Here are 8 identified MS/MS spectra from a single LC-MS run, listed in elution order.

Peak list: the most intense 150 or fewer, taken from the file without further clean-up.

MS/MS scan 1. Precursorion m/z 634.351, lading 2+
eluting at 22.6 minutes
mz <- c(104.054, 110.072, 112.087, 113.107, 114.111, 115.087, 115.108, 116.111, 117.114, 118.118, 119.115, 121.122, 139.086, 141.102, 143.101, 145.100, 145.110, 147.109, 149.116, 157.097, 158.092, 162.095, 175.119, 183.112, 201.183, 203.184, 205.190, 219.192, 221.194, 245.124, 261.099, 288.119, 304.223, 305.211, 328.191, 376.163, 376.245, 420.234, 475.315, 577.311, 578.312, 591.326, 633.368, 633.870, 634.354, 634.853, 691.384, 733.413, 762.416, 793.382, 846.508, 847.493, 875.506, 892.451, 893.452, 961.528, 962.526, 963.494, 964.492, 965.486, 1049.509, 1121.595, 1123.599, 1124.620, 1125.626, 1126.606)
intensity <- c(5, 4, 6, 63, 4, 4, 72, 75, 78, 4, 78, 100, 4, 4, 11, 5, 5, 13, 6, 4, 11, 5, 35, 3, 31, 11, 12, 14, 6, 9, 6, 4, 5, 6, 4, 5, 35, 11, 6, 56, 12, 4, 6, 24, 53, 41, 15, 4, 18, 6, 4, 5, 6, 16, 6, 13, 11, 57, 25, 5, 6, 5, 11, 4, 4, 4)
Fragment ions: 175.119 -> y1+ | 577.311 -> y5+ | 793.382 -> y7+ | 892.451 -> y8+ | 376.245 -> b1+ | 475.315 -> b2+ | 691.384 -> b4+ | 762.416 -> b5+ | 875.506 -> b6+ | 158.092 -> y1-NH3+ | 245.124 -> y2-NH3+ | 376.163 -> y3-NH3+ | 288.119 -> internal-TDA | 104.054 -> immonium M | 112.087 -> immonium R-NH3 | 305.211 -> whole tag | 113.107 -> tag reporter | 114.111 -> tag reporter | 115.108 -> tag reporter | 116.111 -> tag reporter | 117.114 -> tag reporter | 118.118 -> tag reporter | 119.115 -> tag reporter | 121.122 -> tag reporter | 578.312 -> y5+ isotope | 893.452 -> y8+ isotope
Peptide call: [+304.2054]-AVTDAIMSR
Match probability: 0.99
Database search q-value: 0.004

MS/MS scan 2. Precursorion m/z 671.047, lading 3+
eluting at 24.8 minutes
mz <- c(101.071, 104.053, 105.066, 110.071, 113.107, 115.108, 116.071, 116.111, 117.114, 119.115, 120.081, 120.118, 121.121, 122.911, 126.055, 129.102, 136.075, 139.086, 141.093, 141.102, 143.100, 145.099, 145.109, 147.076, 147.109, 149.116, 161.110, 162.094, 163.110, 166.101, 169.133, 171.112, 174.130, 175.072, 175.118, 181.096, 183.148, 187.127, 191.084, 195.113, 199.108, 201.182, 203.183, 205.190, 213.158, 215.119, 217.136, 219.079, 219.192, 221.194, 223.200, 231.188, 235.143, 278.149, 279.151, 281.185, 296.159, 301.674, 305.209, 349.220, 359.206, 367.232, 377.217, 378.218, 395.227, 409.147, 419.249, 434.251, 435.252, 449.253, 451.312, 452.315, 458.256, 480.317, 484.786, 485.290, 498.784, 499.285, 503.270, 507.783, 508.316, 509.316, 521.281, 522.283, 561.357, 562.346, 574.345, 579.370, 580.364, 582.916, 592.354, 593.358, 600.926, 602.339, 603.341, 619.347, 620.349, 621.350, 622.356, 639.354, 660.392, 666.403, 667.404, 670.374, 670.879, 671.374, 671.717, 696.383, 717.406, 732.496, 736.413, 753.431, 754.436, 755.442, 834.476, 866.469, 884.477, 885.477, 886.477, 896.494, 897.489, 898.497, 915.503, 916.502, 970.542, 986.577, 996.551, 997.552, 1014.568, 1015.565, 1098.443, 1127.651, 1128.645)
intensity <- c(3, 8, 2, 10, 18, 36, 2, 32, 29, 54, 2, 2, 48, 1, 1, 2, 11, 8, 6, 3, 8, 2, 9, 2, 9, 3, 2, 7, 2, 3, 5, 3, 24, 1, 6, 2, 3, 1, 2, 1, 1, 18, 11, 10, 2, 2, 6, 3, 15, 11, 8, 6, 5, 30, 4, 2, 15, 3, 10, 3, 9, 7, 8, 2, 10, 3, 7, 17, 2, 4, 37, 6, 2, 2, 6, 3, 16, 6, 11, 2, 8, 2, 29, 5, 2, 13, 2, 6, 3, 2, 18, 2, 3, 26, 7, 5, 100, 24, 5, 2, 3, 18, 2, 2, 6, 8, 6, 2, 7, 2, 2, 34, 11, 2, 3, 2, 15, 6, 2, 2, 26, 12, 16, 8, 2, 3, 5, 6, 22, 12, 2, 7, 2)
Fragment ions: 451.312 -> y1+ | 579.370 -> y2+ | 666.403 -> y3+ | 753.431 -> y4+ | 377.217 -> y4++ | 884.477 -> y5+ | 997.552 -> y6+ | 696.383 -> y10++ | 434.251 -> b1+ | 521.281 -> b2+ | 620.349 -> b3+ | 717.406 -> b4+ | 1014.568 -> b7+ | 1127.651 -> b8+ | 561.357 -> y2-H2O+ | 562.346 -> y2-NH3+ | 736.413 -> y4-NH3+ | 866.469 -> y5-H2O+ | 639.354 -> y9-NH3++ | 503.270 -> b2-H2O+ | 602.339 -> b3-H2O+ | 996.551 -> b7-H2O+ | 592.354 -> a3+ | 986.577 -> a7+ | 191.084 -> internal-MS-CO | 219.079 -> internal-MS | 395.227 -> internal-PPSI | 101.071 -> immonium Q | 104.053 -> immonium M | 305.209 -> whole tag | 113.107 -> tag reporter | 115.108 -> tag reporter | 116.111 -> tag reporter | 117.114 -> tag reporter | 119.115 -> tag reporter | 120.118 -> tag reporter | 121.121 -> tag reporter | 435.252 -> b1+ isotope | 452.315 -> y1+ isotope | 522.283 -> b2+ isotope | 593.358 -> a3+ isotope | 603.341 -> b3-H2O+ isotope | 621.350 -> b3+ isotope | 622.356 -> b3+ 2nd isotope | 667.404 -> y3+ isotope | 754.436 -> y4+ isotope | 755.442 -> y4+ 2nd isotope | 885.477 -> y5+ isotope | 886.477 -> y5+ 2nd isotope | 1015.565 -> b7+ isotope | 1128.645 -> b8+ isotope
Peptide call: [+304.2054]-ESVPPSIIMSSQK[+304.2054]
Match probability: 0.99
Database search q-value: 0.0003

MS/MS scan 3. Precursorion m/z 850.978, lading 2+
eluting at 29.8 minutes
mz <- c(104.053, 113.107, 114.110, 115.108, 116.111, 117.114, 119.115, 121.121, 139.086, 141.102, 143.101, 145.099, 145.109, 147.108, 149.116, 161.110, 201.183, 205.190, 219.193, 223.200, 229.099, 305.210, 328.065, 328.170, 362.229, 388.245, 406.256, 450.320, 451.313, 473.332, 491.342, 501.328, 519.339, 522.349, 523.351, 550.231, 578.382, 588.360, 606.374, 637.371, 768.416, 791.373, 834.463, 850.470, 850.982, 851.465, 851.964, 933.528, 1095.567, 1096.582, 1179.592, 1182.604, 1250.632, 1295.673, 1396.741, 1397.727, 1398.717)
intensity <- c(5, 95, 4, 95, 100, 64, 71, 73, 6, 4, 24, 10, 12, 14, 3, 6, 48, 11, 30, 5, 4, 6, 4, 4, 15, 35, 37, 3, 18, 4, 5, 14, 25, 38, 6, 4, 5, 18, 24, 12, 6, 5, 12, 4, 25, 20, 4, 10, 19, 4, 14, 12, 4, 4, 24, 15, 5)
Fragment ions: 451.313 -> y1+ | 522.349 -> y2+ | 637.371 -> y3+ | 768.416 -> y4+ | 1095.567 -> y7+ | 1182.604 -> y8+ | 406.256 -> b1+ | 519.339 -> b2+ | 606.374 -> b3+ | 834.463 -> b5+ | 933.528 -> b6+ | 1179.592 -> b8+ | 1250.632 -> b9+ | 501.328 -> b2-H2O+ | 588.360 -> b3-H2O+ | 491.342 -> a2+ | 229.099 -> internal-PM | 104.053 -> immonium M | 305.210 -> whole tag | 113.107 -> tag reporter | 114.110 -> tag reporter | 115.108 -> tag reporter | 116.111 -> tag reporter | 117.114 -> tag reporter | 119.115 -> tag reporter | 121.121 -> tag reporter | 523.351 -> y2+ isotope
Peptide call: [+304.2054]-TISPMVMDAK[+304.2054]
Match probability: 0.99
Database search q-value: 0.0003

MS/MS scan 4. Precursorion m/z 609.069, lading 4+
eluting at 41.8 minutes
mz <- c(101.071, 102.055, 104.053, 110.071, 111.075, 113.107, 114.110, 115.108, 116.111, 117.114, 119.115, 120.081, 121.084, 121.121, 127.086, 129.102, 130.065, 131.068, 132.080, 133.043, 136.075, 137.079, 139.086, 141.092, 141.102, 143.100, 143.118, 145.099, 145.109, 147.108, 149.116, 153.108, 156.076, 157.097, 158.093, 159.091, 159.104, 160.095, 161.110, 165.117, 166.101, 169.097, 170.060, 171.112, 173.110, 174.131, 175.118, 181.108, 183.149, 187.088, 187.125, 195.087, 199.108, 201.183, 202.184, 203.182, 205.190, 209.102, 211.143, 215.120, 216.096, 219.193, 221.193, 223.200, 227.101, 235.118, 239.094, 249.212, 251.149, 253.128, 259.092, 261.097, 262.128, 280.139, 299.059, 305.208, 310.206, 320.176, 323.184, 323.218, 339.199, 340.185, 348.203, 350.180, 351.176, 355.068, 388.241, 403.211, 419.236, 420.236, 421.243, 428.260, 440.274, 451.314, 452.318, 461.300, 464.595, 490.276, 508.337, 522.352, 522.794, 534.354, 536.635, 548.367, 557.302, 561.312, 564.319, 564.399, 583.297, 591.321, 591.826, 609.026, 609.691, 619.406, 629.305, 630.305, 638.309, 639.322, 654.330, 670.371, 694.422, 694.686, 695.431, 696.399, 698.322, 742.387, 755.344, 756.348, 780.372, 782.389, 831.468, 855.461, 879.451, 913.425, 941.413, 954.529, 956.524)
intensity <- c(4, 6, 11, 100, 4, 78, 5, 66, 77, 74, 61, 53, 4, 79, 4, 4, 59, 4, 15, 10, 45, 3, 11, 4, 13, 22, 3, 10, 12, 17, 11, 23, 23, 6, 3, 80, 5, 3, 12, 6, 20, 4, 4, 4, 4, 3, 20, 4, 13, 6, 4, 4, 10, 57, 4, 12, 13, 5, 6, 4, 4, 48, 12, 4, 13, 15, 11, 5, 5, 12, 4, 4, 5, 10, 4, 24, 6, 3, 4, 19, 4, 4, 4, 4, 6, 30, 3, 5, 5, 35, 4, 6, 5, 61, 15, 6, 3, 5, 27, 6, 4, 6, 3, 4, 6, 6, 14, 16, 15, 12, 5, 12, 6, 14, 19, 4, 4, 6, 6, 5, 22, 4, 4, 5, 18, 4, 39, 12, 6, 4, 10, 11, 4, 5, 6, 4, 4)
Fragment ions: 451.314 -> y1+ | 508.337 -> y2+ | 831.468 -> y4+ | 522.794 -> y7++ | 591.321 -> y8++ | 464.595 -> y10+++ | 420.236 -> b1+ | 583.297 -> b2+ | 698.322 -> b3+ | 755.344 -> b4+ | 941.413 -> b5+ | 339.199 -> y3-NH3++ | 956.524 -> y6-NH3+ | 913.425 -> a5+ | 280.139 -> internal-HAA | 351.176 -> internal-HAAA | 419.236 -> internal-PLHA | 561.312 -> internal-PLHAAA | 110.071 -> immonium H | 136.075 -> immonium Y | 159.091 -> immonium W | 305.208 -> whole tag | 113.107 -> tag reporter | 114.110 -> tag reporter | 115.108 -> tag reporter | 116.111 -> tag reporter | 117.114 -> tag reporter | 119.115 -> tag reporter | 121.121 -> tag reporter | 111.075 -> immonium H isotope | 137.079 -> immonium Y isotope | 160.095 -> immonium W isotope | 421.243 -> b1+ isotope | 452.318 -> y1+ isotope | 591.826 -> y8++ isotope | 756.348 -> b4+ isotope
Peptide call: [+304.2054]-DYDGWTPLHAAAHWGK[+304.2054]
Match probability: 0.99
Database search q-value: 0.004

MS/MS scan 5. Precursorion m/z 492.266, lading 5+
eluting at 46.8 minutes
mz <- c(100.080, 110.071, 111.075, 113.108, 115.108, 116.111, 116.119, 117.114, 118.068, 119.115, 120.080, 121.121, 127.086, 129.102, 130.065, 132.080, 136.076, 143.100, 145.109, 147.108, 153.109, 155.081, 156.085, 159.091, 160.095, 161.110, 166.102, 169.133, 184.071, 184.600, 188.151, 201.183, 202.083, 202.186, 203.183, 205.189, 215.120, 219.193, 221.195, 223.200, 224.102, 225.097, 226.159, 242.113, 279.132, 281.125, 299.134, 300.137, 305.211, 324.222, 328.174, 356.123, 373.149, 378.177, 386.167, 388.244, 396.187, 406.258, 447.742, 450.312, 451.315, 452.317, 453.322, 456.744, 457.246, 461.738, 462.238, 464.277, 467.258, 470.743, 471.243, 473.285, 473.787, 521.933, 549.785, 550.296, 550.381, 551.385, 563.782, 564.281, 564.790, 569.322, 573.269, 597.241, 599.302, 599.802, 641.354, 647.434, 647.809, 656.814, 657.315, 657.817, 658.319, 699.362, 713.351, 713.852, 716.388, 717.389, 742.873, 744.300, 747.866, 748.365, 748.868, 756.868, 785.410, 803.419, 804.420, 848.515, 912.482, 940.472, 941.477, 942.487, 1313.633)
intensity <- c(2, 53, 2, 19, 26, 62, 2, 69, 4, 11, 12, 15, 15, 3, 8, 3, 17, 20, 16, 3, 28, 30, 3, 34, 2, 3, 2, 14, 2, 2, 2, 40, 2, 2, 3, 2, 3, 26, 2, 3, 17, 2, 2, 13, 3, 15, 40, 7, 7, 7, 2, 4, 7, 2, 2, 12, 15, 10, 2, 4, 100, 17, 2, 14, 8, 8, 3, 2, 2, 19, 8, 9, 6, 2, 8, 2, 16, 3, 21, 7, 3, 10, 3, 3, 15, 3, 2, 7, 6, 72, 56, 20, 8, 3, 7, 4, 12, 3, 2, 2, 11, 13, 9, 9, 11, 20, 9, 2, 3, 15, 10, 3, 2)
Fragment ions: 451.315 -> y1+ | 226.159 -> y1++ | 550.381 -> y2+ | 647.434 -> y3+ | 324.222 -> y3++ | 848.515 -> y6+ | 473.285 -> y7++ | 406.258 -> b1+ | 569.322 -> b2+ | 716.388 -> b3+ | 803.419 -> b4+ | 940.472 -> b5+ | 470.743 -> b5++ | 563.782 -> b6++ | 599.302 -> b7++ | 656.814 -> b8++ | 713.351 -> b9++ | 756.868 -> b10++ | 464.277 -> y7-H2O++ | 785.410 -> b4-H2O+ | 461.738 -> b5-H2O++ | 647.809 -> b8-H2O++ | 747.866 -> b10-H2O++ | 912.482 -> a5+ | 127.086 -> internal-PG-CO | 155.081 -> internal-PG | 224.102 -> internal-SPG-H2O | 225.097 -> internal-SH | 242.113 -> internal-SPG | 299.134 -> internal-PGSG | 373.149 -> internal-WAD | 396.187 -> internal-PGSGP | 110.071 -> immonium H | 136.076 -> immonium Y | 159.091 -> immonium W | 305.211 -> whole tag | 113.108 -> tag reporter | 115.108 -> tag reporter | 116.111 -> tag reporter | 116.119 -> tag reporter | 117.114 -> tag reporter | 119.115 -> tag reporter | 121.121 -> tag reporter | 111.075 -> immonium H isotope | 156.085 -> internal-PG isotope | 160.095 -> immonium W isotope | 300.137 -> internal-PGSG isotope | 452.317 -> y1+ isotope | 453.322 -> y1+ 2nd isotope | 462.238 -> b5-H2O++ isotope | 471.243 -> b5++ isotope | 473.787 -> y7++ isotope | 551.385 -> y2+ isotope | 564.281 -> b6++ isotope | 599.802 -> b7++ isotope | 657.315 -> b8++ isotope | 657.817 -> b8++ 2nd isotope | 658.319 -> b8++ 3rd isotope | 713.852 -> b9++ isotope | 717.389 -> b3+ isotope | 748.365 -> b10-H2O++ isotope | 748.868 -> b10-H2O++ 2nd isotope | 804.420 -> b4+ isotope | 941.477 -> b5+ isotope | 942.487 -> b5+ 2nd isotope
Peptide call: [+304.2054]-TYFSHWADLSPGSGPVK[+304.2054]
Match probability: 0.99
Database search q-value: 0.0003 | Protein's organism: Ctenopharyngodon idella

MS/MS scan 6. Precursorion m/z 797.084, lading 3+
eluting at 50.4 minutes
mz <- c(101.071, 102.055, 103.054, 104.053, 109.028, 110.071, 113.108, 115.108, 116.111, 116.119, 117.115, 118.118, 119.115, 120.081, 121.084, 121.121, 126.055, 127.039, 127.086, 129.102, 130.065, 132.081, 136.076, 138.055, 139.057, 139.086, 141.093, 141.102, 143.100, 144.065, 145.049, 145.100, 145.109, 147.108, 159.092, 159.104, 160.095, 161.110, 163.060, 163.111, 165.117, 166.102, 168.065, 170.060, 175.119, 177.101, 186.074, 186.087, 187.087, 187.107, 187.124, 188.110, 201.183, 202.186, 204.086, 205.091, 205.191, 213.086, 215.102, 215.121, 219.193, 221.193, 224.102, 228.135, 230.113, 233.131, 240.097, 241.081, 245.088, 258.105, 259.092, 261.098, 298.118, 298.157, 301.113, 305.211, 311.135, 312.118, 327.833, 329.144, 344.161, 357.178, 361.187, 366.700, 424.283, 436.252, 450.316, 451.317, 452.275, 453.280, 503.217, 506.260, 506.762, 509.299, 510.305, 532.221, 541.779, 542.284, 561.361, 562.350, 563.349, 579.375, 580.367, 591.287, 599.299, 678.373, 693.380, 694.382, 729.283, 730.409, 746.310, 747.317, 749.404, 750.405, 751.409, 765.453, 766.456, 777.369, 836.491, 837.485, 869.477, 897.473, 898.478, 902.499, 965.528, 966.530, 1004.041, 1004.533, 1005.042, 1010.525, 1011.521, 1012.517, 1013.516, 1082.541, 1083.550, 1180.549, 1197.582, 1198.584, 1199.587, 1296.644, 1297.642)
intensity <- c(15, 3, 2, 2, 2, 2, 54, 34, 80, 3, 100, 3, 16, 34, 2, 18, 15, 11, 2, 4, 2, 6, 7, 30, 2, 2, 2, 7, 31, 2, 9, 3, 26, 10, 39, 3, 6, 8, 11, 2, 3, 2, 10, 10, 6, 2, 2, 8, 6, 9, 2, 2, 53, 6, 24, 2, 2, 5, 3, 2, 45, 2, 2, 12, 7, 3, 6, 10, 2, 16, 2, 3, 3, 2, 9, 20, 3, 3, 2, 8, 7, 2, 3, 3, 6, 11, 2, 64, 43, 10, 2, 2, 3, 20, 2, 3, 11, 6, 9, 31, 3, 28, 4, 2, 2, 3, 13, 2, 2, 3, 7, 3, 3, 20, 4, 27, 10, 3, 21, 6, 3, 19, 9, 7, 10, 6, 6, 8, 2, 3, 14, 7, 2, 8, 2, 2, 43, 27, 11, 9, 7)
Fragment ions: 451.317 -> y1+ | 579.375 -> y2+ | 765.453 -> y3+ | 836.491 -> y4+ | 965.528 -> y5+ | 452.275 -> b1+ | 509.299 -> b2+ | 693.380 -> b4+ | 750.405 -> b5+ | 897.473 -> b6+ | 1011.521 -> b7+ | 1082.541 -> b8+ | 1197.582 -> b9+ | 1296.644 -> b10+ | 561.361 -> y2-H2O+ | 562.350 -> y2-NH3+ | 1180.549 -> b9-NH3+ | 424.283 -> a1+ | 869.477 -> a6+ | 301.113 -> internal-NAD | 311.135 -> internal-QEA-H2O | 329.144 -> internal-QEA | 357.178 -> internal-VQE | 101.071 -> immonium Q | 102.055 -> immonium E | 159.092 -> immonium W | 305.211 -> whole tag | 113.108 -> tag reporter | 115.108 -> tag reporter | 116.111 -> tag reporter | 116.119 -> tag reporter | 117.115 -> tag reporter | 118.118 -> tag reporter | 119.115 -> tag reporter | 121.121 -> tag reporter | 160.095 -> immonium W isotope | 453.280 -> b1+ isotope | 510.305 -> b2+ isotope | 563.349 -> y2-NH3+ isotope | 694.382 -> b4+ isotope | 751.409 -> b5+ isotope | 766.456 -> y3+ isotope | 898.478 -> b6+ isotope | 966.530 -> y5+ isotope | 1012.517 -> b7+ isotope | 1013.516 -> b7+ 2nd isotope | 1083.550 -> b8+ isotope | 1198.584 -> b9+ isotope | 1199.587 -> b9+ 2nd isotope | 1297.642 -> b10+ isotope
Peptide call: [+304.2054]-FGPSGFNADVQEAWQK[+304.2054]
Match probability: 0.99
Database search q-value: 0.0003 | Protein's organism: Ctenopharyngodon idella

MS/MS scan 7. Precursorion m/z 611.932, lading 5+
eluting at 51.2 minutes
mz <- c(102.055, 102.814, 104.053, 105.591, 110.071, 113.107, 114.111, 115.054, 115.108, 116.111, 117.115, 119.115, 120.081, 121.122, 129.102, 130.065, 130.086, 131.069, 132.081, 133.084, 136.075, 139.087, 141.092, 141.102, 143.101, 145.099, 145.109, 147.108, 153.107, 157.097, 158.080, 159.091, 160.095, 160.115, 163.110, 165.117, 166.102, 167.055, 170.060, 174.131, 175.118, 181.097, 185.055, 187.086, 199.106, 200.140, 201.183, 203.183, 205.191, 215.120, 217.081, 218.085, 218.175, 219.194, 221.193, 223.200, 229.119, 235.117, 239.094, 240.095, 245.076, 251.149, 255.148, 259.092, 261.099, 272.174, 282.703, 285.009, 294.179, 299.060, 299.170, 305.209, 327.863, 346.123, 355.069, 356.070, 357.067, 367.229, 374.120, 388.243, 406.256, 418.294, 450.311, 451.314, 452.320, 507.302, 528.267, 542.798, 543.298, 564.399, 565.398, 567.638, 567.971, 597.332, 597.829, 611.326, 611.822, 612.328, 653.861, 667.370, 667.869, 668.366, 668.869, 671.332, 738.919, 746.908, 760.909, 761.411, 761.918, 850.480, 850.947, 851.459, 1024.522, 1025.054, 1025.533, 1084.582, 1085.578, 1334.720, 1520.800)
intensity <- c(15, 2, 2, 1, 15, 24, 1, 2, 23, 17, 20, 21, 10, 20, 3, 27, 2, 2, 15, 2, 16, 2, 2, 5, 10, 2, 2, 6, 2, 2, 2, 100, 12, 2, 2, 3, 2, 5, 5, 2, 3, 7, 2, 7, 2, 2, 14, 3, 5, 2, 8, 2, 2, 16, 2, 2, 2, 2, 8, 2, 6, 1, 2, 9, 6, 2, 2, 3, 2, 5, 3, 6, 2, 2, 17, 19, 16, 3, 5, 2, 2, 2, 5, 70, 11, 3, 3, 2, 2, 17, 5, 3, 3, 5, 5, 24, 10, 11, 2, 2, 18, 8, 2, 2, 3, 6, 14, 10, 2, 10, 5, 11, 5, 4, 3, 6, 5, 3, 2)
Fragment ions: 451.314 -> y1+ | 564.399 -> y2+ | 282.703 -> y2++ | 406.256 -> b1+ | 507.302 -> b2+ | 850.480 -> b5+ | 1084.582 -> b7+ | 542.798 -> b7++ | 1334.720 -> b9+ | 667.869 -> b9++ | 1520.800 -> b10+ | 760.909 -> b10++ | 1024.522 -> b15++ | 367.229 -> y3-NH3++ | 850.947 -> b12-H2O++ | 181.097 -> internal-PT-H2O | 199.106 -> internal-PT | 217.081 -> internal-TD | 235.117 -> internal-PH | 245.076 -> internal-DE | 251.149 -> internal-HI | 259.092 -> internal-EE | 346.123 -> internal-TDE | 671.332 -> internal-PHHIW | 102.055 -> immonium E | 110.071 -> immonium H | 159.091 -> immonium W | 305.209 -> whole tag | 113.107 -> tag reporter | 114.111 -> tag reporter | 115.108 -> tag reporter | 116.111 -> tag reporter | 117.115 -> tag reporter | 119.115 -> tag reporter | 121.122 -> tag reporter | 160.095 -> immonium W isotope | 218.085 -> internal-TD isotope | 452.320 -> y1+ isotope | 543.298 -> b7++ isotope | 565.398 -> y2+ isotope | 668.366 -> b9++ isotope | 668.869 -> b9++ 2nd isotope | 761.411 -> b10++ isotope | 761.918 -> b10++ 2nd isotope | 1085.578 -> b7+ isotope
Peptide call: [+304.2054]-TTITEPHHIWPTLTDEEWIK[+304.2054]
Match probability: 0.90
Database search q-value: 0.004

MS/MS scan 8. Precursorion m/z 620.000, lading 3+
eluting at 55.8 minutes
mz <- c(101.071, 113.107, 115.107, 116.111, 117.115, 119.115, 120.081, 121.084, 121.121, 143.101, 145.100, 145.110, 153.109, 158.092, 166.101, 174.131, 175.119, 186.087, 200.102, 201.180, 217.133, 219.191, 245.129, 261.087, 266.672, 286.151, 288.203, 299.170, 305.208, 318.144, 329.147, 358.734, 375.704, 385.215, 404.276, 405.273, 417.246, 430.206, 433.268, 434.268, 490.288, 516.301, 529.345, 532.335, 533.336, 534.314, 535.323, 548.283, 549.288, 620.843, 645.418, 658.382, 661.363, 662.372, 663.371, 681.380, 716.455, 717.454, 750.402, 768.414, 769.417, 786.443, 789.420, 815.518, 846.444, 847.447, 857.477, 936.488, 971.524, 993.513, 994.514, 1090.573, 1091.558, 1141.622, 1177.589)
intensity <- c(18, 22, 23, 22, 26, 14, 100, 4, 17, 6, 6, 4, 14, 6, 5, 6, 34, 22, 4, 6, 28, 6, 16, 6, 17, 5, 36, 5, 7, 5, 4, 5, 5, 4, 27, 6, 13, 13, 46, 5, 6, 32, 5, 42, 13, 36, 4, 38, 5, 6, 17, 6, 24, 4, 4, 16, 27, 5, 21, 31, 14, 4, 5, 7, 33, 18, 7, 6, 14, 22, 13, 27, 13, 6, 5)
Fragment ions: 175.119 -> y1+ | 288.203 -> y2+ | 417.246 -> y3+ | 548.283 -> y4+ | 661.363 -> y5+ | 789.420 -> y6+ | 846.444 -> y7+ | 993.513 -> y8+ | 1090.573 -> y9+ | 1177.589 -> y10+ | 433.268 -> b1+ | 534.314 -> b2+ | 681.380 -> b3+ | 768.414 -> b4+ | 158.092 -> y1-NH3+ | 516.301 -> b2-H2O+ | 663.371 -> b3-H2O+ | 750.402 -> b4-H2O+ | 405.273 -> a1+ | 186.087 -> internal-GQ | 217.133 -> internal-PF-CO | 245.129 -> internal-PF | 261.087 -> internal-ME | 299.170 -> internal-GQI | 430.206 -> internal-PFGQ | 101.071 -> immonium Q | 305.208 -> whole tag | 113.107 -> tag reporter | 115.107 -> tag reporter | 116.111 -> tag reporter | 117.115 -> tag reporter | 119.115 -> tag reporter | 121.121 -> tag reporter | 434.268 -> b1+ isotope | 549.288 -> y4+ isotope | 662.372 -> y5+ isotope | 769.417 -> b4+ isotope | 847.447 -> y7+ isotope | 994.514 -> y8+ isotope
Peptide call: [+304.2054]-QTFSPFGQIMEIR
Match probability: 0.99
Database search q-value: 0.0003 | Protein's organism: Ctenopharyngodon idella

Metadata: Proteins were subjected to digestion with trypsin. For these measurements the instrument was Q Exactive.